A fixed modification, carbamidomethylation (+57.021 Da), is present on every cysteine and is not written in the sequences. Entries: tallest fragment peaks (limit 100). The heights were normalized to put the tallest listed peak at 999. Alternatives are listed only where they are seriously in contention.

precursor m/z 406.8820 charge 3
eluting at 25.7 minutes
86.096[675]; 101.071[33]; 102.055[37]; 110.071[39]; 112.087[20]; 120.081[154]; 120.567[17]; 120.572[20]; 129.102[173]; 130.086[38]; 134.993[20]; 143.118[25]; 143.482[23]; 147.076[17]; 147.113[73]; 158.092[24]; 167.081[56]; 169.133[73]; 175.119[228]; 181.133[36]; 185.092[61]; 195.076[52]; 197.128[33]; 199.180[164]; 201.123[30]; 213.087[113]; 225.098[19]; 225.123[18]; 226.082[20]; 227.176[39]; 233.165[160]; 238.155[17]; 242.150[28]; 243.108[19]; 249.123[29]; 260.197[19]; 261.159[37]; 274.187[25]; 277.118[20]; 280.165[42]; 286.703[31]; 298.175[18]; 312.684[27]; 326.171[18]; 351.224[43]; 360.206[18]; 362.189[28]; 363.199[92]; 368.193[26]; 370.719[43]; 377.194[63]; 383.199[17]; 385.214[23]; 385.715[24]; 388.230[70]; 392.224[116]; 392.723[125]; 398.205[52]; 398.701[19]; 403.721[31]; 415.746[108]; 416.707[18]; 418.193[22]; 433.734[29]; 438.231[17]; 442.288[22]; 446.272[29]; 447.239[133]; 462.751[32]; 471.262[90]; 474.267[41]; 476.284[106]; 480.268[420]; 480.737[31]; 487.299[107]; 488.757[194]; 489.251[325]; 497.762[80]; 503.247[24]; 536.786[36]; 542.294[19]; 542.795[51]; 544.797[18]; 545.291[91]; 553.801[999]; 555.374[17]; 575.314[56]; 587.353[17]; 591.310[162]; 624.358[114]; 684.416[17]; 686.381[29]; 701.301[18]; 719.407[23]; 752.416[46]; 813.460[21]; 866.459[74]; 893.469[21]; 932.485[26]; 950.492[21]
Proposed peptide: [Delta:H(2)C(2)]-EGISSKDLSTR (prob. 0.65)
Peak labels:
86.096  imm. L/I
175.119  y1
591.310  y5
447.239  y8²⁺
213.087  b2
476.284  y4
363.199  y3
185.092  a2
195.076  b2-H2O
102.055  imm. E
403.721  y7²⁺
158.092  y1-NH3
719.407  y6
418.193  internal SSKD
893.469  y8
112.087  imm. R-NH3
360.206  y6²⁺
298.175  a3
326.171  b3
438.231  y8-H2O²⁺

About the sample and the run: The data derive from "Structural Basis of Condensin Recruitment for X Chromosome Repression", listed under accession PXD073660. The origin of the sample is Caenorhabditis elegans. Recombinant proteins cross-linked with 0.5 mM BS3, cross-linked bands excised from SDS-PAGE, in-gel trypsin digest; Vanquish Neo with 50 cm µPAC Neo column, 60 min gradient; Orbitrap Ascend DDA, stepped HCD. Proteins were digested with trypsin. Which instrument? Orbitrap Ascend.